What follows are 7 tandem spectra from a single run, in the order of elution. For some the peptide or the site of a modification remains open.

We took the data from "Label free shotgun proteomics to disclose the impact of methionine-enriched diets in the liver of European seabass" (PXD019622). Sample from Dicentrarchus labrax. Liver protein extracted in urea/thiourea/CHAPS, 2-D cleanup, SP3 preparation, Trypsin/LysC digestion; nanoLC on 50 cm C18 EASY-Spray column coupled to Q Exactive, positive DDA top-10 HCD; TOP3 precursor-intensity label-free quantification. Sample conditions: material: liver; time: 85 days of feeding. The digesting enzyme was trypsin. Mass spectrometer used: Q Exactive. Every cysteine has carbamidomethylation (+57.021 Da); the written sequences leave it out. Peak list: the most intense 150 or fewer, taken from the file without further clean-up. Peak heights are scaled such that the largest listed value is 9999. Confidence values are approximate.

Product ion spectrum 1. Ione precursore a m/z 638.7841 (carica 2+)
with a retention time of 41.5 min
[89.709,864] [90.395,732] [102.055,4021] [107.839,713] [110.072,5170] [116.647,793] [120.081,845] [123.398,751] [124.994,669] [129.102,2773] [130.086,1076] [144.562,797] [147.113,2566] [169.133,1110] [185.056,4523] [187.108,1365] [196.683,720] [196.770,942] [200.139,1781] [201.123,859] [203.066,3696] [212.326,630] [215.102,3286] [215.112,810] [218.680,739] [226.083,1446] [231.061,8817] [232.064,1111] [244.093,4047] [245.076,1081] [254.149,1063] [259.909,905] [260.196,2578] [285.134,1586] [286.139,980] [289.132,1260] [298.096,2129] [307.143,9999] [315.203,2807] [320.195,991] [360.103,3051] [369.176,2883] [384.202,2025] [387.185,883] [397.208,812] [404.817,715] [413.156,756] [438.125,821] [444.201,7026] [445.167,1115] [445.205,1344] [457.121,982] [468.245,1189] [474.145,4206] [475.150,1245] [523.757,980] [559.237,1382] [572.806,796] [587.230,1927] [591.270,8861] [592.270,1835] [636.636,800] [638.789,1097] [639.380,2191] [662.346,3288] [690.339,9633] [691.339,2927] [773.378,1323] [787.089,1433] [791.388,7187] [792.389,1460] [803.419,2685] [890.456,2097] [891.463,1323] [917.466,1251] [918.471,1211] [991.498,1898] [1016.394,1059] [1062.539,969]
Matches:
1. DDENIVFHCK [confident, 99%]
Peak annotations: y2 307.143, y5 690.339, y4 591.270, b2 231.061, y3 444.201, H immonium 110.072, b4 474.145, internal EN 244.093, E immonium 102.055, a2 203.066, b3 360.103, y5 M+1 691.339, y1-H2O 129.102, y6 803.419, y1 147.113, internal HC 298.096, internal VFH 384.202, b5 587.230, y4 M+1 592.270, internal FH 285.134, internal EN-H2O 226.083, a5 559.237, y3 M+1 445.205, y2-H2O 289.132, y7 917.466, b4 M+1 475.150, y7 M+1 918.471, internal FHC 445.167, b2 M+1 232.064, internal DE 245.076, y1-NH3 130.086, b4-NH3 457.121, y8^2+ 523.757, F immonium 120.081
Apparently also in the isolation window: VDATVESEVATR (2+), giving b2 215.102, b3 286.139, b4 387.185, y6 662.346, y7 791.388, y8 890.456, y9 991.498, y10 1062.539

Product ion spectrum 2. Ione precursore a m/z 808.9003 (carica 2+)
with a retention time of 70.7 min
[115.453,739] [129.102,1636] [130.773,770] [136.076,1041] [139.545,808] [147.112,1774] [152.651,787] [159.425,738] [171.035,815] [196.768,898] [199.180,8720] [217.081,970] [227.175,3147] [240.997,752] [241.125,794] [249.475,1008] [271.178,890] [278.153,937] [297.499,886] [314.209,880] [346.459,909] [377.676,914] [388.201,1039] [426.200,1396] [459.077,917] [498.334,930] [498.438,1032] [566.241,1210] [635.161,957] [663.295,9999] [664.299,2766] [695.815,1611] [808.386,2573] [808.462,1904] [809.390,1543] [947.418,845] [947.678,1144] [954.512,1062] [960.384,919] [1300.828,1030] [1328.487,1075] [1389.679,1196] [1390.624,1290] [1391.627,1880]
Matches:
1. LISELNFHPCQMK [confident, 99%]
Peak annotations: y5 663.295, a2 199.180, b2 227.175, y5 M+1 664.299, y11 M+1 1391.627, y1 147.112, y1-H2O 129.102, y11^2+ 695.815, y11 1390.624, y4 566.241, b8 954.512, y3-H2O 388.201, internal SE 217.081, y2 278.153, b3 314.209, y7 947.418

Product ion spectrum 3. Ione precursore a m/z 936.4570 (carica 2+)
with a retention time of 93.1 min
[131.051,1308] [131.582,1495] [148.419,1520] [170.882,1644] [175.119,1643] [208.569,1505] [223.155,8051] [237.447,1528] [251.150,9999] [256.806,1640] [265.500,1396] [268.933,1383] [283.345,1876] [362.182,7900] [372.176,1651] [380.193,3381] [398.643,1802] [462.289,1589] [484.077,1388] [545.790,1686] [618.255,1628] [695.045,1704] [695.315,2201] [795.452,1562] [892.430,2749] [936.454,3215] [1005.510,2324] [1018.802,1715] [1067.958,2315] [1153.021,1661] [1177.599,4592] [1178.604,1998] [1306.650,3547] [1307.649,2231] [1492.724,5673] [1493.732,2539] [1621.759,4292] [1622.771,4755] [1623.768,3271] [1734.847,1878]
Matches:
1. HLEWETAITNTAGCLR [likely, 80%]
2. HLEWETALTNTAGCLR [unlikely, 20%]
Leucine and isoleucine cannot be told apart here.
Peak annotations, assuming the first: b2 251.150, a2 223.155, b3-H2O 362.182, y13 1492.724, y14 M+1 1622.771, y11 1177.599, y14 1621.759, y12 1306.650, b3 380.193, y14 M+2 1623.768, p^2+ 936.454, y8 892.430, y13 M+1 1493.732, y9 1005.510, y12 M+1 1307.649, b5 695.315, y11 M+1 1178.604, y15 1734.847, y1 175.119

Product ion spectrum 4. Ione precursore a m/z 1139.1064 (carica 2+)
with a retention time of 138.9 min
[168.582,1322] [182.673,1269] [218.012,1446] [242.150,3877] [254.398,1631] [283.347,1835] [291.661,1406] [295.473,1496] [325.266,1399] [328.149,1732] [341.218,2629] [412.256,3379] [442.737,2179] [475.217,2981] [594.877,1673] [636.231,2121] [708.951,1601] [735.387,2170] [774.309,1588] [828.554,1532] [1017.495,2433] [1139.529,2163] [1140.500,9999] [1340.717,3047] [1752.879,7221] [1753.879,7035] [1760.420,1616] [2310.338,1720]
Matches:
1. LQVALPDAEPLIHFALNCGAK [probable, 90%]
Peak annotations: y16 1752.879, y16 M+1 1753.879, b2 242.150, b4 412.256, y12 1340.717, b3 341.218, y9 1017.495, y13^2+ 735.387

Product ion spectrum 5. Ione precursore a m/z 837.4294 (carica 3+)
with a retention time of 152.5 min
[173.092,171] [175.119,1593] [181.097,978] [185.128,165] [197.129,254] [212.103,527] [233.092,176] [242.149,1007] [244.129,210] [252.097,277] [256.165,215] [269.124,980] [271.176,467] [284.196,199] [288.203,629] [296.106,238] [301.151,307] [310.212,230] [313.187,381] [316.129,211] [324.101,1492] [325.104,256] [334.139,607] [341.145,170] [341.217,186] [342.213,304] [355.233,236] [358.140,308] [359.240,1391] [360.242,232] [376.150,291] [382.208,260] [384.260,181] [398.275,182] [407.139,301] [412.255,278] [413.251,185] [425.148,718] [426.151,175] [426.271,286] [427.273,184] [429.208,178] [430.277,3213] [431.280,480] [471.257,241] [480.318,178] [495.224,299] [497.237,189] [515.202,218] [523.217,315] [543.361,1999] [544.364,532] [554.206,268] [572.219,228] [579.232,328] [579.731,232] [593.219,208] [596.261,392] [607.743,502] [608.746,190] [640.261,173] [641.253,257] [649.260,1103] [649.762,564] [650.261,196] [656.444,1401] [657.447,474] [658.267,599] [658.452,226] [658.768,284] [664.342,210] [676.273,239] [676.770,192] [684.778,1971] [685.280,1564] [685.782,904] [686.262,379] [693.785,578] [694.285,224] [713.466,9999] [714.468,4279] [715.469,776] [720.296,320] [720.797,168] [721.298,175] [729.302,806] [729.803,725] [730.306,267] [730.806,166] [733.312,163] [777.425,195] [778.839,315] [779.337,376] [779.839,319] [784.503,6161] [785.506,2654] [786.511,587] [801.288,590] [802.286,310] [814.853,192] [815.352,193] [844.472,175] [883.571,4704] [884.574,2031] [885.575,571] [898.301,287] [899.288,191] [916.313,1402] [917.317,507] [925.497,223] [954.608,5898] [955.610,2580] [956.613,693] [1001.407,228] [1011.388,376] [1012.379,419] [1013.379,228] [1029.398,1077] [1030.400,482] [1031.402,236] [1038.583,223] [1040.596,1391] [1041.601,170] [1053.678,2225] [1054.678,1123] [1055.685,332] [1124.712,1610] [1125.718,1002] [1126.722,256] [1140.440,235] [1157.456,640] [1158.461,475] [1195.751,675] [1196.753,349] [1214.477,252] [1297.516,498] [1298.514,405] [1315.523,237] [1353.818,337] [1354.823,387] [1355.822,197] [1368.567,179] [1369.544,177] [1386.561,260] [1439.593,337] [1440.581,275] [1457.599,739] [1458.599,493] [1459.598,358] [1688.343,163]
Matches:
1. YCTFNDDIQGTAAVAVAGLLAALR [confident, 99%]
Peak annotations: y7 713.466, y8 784.503, y10 954.608, y9 883.571, y7 M+1 714.468, y4 430.277, y8 M+1 785.506, y10 M+1 955.610, y11 1053.678, y9 M+1 884.574, y5 543.361, y12 1124.712, y1 175.119, b2 324.101, b7 916.313, y6 656.444, y3 359.240, y11 M+1 1054.678, b8 1029.398, internal IQ 242.149, y12 M+1 1125.718, y7 M+2 715.469, b13 1457.599, b3 425.148, y10 M+2 956.613, y13 1195.751, b9 1157.456, y2 288.203, a5 658.267, b6 801.288, y8 M+2 786.511, y9 M+2 885.575, y5 M+1 544.364, b7 M+1 917.317, b11-H2O 1297.516, b13 M+1 1458.599, b8 M+1 1030.400, y4 M+1 431.280, b9 M+1 1158.461, y6 M+1 657.447, y2-NH3 271.176, b8-NH3 1012.379, b11-H2O M+1 1298.514, y15 M+1 1354.823, internal AAVA 313.187, b5 686.262, b8-H2O 1011.388, b13 M+2 1459.598, y13 M+1 1196.753, b13-H2O 1439.593, y15 1353.818, y11 M+2 1055.685, b6 M+1 802.286, internal GTAA 301.151, y3-NH3 342.213, b3-H2O 407.139, b7-H2O 898.301, b4-H2O 554.206, b12 1386.561, b2 M+1 325.104, y12 M+2 1126.722, b10 1214.477, a2 296.106, b11 1315.523, b8 M+2 1031.402, internal AGLL 355.233, y3 M+1 360.242, b4 572.219, a8 1001.407, b8-NH3 M+1 1013.379, y6 M+2 658.452, internal LAA 256.165, internal TAA 244.129, internal GLL 284.196, y15 M+2 1355.822, b7-NH3 899.288, internal AVAV 341.217, y4-NH3 413.251, b12-NH3 1369.544, b3 M+1 426.151, internal TA 173.092, internal LA 185.128

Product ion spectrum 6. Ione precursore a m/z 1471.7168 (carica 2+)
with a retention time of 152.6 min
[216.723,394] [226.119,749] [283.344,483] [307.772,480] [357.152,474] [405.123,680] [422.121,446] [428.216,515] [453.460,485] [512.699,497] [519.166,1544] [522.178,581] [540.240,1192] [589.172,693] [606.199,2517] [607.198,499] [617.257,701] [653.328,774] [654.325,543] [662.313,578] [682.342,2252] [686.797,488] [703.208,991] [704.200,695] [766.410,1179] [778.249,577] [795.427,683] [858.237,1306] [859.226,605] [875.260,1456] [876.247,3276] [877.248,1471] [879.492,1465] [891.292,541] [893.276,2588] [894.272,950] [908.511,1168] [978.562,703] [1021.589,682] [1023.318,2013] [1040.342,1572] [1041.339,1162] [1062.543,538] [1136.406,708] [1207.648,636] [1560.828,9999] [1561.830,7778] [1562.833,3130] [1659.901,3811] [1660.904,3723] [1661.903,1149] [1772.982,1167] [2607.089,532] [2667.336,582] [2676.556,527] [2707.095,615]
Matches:
1. CFNNSDGDFLIVPQQGEILITTEFGK [probable, 90%]
Peak annotations: y14 1560.828, y14 M+1 1561.830, y15 1659.901, y15 M+1 1660.904, y14 M+2 1562.833, b8-NH3 893.276, b5-NH3 606.199, y6 682.342, b9-NH3 1040.342, b4-NH3 519.166, internal PQQGE 540.240, y8 908.511, y16 1772.982, b9-NH3 M+1 1041.339, y15 M+2 1661.903, b8-NH3 M+1 894.272, internal PQQGEI 653.328, internal PQ 226.119, y7 795.427, y9 1021.589, b3-NH3 405.123, y11 1207.648, b7-NH3 778.249, internal QGEI 428.216, b5-NH3 M+1 607.198

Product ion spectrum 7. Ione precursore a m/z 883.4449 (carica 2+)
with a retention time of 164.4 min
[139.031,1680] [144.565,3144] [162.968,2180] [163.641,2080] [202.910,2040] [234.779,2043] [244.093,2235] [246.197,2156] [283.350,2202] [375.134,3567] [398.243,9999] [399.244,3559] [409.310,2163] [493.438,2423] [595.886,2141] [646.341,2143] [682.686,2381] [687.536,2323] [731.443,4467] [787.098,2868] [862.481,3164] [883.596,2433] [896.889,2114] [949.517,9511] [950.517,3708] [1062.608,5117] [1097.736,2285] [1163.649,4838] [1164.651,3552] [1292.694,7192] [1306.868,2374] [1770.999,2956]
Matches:
1. [Acetyl]-M[Oxidation]GQVAVLISSSICTNK [possible, 60%]
Peak annotations: y12 1292.694, b3 375.134